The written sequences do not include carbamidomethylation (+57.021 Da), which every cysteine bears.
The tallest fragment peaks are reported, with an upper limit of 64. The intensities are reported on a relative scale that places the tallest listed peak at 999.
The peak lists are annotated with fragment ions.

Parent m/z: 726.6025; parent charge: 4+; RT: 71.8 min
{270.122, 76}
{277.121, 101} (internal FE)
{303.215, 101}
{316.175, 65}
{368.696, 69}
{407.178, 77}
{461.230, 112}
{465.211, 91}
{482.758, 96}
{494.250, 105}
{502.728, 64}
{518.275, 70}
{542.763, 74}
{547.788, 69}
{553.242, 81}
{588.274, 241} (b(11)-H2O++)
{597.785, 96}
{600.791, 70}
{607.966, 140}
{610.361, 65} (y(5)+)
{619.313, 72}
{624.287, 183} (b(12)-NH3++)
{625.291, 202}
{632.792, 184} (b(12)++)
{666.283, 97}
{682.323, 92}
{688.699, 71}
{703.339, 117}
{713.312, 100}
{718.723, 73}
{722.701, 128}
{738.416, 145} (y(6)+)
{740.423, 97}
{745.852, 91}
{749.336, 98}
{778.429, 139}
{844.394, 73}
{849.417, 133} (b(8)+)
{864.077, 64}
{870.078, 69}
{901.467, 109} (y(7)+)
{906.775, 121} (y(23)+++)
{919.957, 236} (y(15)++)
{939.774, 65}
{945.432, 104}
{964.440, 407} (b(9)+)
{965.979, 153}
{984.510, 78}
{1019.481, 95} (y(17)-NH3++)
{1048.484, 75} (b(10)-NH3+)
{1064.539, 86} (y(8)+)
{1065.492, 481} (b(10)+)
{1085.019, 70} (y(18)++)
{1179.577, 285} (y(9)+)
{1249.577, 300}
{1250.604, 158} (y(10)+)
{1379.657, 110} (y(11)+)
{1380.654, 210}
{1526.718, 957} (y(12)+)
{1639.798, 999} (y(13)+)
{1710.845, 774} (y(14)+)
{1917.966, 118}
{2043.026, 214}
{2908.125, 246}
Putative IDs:
- ANIGHIENDTQALFEADYYQTFSKK 0.99
Mods: none; Monoisotopic mass: 2902.3774 Da; Mass error: +1.2 ppm; Matched intensity: 57%; Backbone bonds with an ion: 15 of 24; Protein: YaiO beta-barrel domain-containing protein (Fjoh_3923, A5FCY8); Position in protein: 214-238; Protein's organism: Flavobacterium johnsoniae; Neutral mass: 2902.381 Da; Order taken from the database: A1-N2, I3-E7, T21-K25

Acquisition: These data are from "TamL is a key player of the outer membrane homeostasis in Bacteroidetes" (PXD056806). Sampled organism(s): Flavobacterium johnsoniae. The sample: medium: CYE medium. Digestion of the proteins employed trypsin. Measurements were performed with timsTOF Pro as the instrument.